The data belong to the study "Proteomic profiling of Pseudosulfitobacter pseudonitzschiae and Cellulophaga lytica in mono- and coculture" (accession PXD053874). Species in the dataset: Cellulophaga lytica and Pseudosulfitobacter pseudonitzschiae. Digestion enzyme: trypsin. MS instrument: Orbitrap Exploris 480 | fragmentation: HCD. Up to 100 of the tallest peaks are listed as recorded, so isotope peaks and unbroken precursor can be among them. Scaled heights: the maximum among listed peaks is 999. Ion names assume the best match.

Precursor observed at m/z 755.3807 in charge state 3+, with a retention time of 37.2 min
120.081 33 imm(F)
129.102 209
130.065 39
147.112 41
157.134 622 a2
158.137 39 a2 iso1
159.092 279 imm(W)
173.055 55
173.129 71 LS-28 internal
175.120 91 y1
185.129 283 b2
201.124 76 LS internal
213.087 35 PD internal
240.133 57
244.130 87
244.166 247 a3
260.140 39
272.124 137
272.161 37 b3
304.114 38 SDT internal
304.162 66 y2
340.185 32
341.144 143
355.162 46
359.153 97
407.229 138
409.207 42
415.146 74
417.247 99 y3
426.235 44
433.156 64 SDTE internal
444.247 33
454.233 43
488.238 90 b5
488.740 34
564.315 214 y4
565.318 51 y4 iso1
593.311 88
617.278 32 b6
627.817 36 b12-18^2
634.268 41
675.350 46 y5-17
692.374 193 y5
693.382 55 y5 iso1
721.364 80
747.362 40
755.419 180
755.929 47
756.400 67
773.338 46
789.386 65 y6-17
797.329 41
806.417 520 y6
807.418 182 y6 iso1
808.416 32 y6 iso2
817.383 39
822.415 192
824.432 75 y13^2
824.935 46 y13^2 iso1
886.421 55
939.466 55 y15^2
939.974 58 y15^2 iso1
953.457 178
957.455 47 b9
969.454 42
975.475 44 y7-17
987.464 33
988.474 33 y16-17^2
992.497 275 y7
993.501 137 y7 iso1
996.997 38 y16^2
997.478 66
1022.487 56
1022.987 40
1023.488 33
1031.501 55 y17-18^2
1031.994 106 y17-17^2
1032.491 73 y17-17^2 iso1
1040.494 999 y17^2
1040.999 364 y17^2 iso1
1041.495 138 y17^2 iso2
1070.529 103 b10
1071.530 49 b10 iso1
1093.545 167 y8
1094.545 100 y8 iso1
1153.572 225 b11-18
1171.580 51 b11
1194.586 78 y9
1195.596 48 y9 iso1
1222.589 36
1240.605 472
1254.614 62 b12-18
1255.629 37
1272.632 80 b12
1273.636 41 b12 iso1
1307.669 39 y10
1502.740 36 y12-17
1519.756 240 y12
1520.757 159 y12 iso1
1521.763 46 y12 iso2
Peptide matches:
1) ALSDTEKPDLTTWNQFLER, probability 99%
PTMs: none; Elemental formula: C100H154N26O34; Calculated monoisotopic mass: 2263.1121 Da; Precursor mass error: +3.6 ppm; Protein's organism: Cellulophaga lytica; Neutral mass: 2263.120 Da; Specificity: one end was not made by the enzyme; Residues whose order the peaks leave open: A1-L2, P8-D9